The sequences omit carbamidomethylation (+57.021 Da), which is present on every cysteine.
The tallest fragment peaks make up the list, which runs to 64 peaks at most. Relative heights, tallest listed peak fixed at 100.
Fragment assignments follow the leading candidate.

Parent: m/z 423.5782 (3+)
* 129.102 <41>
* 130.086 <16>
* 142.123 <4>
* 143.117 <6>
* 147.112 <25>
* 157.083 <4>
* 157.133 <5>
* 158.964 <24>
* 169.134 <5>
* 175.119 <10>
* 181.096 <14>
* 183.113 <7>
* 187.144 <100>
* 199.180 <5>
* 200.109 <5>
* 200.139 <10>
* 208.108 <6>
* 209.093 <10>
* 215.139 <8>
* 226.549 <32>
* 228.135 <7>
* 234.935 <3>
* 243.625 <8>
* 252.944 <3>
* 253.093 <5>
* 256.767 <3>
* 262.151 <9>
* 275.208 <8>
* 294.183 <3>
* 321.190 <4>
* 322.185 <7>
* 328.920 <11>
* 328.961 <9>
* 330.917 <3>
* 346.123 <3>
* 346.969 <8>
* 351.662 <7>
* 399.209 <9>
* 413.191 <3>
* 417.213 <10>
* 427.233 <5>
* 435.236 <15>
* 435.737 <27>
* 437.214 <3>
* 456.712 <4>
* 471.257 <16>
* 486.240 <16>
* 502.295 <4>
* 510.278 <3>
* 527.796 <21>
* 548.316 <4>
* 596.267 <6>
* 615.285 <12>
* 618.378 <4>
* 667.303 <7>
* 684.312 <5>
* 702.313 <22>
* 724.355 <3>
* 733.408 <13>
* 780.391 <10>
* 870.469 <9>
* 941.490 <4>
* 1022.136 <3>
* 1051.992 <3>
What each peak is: y1 = 147.112, y2 = 275.208, y5 = 618.378, y6 = 733.408, y7 = 870.469, y7^2 = 435.737, y8 = 941.490, y8^2 = 471.257, y9^2 = 527.796, b2 = 215.139, y1-H2O = 129.102, y1-NH3 = 130.086, y7-NH3^2 = 427.233, a2 = 187.144, internal-LAH = 322.185, internal-DTE = 346.123, internal-LAHD = 437.214
Possible sequences:
* TILAHDTELKK - 99%
Formula: C56H97N15O18 | Theoretical neutral mass: 1267.7136 Da | Precursor error: -0.7 ppm | Matched intensity: 46% | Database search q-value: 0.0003 | From protein: NAD-binding protein (FOMPIDRAFT_159509, S8FL60) | Protein positions: 266-276 | Observed mass: 1267.713 Da | Order not fixed by the main ion series: T1-I2, T7-L9
Probably co-isolated: QPLNISESHSR (3+), giving y1 = 175.119, y2 = 262.151, y3 = 399.209, y4 = 486.240, y5 = 615.285, y6 = 702.313

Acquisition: organism=Fomitopsis pinicola. Peptides were generated by digestion with trypsin. Mass spectrometer used: Orbitrap Exploris 480.